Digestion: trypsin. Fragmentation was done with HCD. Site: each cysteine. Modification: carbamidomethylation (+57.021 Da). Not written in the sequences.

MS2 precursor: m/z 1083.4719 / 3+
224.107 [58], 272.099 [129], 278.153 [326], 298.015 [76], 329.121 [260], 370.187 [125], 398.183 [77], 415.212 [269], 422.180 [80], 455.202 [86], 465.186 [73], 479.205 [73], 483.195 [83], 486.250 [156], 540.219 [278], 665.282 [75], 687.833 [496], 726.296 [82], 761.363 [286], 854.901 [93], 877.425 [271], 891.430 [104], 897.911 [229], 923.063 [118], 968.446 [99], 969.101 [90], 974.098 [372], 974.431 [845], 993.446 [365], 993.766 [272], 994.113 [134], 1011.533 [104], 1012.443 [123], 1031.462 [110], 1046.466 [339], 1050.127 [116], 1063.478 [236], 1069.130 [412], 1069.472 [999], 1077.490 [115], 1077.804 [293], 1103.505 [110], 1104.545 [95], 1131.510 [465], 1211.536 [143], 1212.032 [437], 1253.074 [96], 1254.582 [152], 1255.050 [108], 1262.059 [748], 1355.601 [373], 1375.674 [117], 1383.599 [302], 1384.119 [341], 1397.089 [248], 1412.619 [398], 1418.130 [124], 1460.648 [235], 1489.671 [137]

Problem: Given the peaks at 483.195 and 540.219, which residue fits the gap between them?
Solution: The distance between the peaks is 57.024, which fits the residue mass of glycine (G), 57.021.

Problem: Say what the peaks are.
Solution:
278.153  y2
415.212  y3
486.250  y4
877.425  y7
687.833  y11 2+
761.363  y12 2+
897.911  y14 2+
1046.466  y16 2+
1131.510  y18 2+
1211.536  y19 2+
1262.059  y20 2+
1383.599  y22 2+
1460.648  y24 2+
1050.127  y28 3+
272.099  b4
329.121  b5
483.195  b7
540.219  b8
726.296  b9
398.183  y3-NH3
974.431  y8-H2O
465.186  b7-H2O
455.202  a7
1077.804  parent-NH3 3+

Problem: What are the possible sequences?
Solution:
* (+43.01)-GGGGGPGGWTCGLCHSWFPERDEYVAHMK (0.99)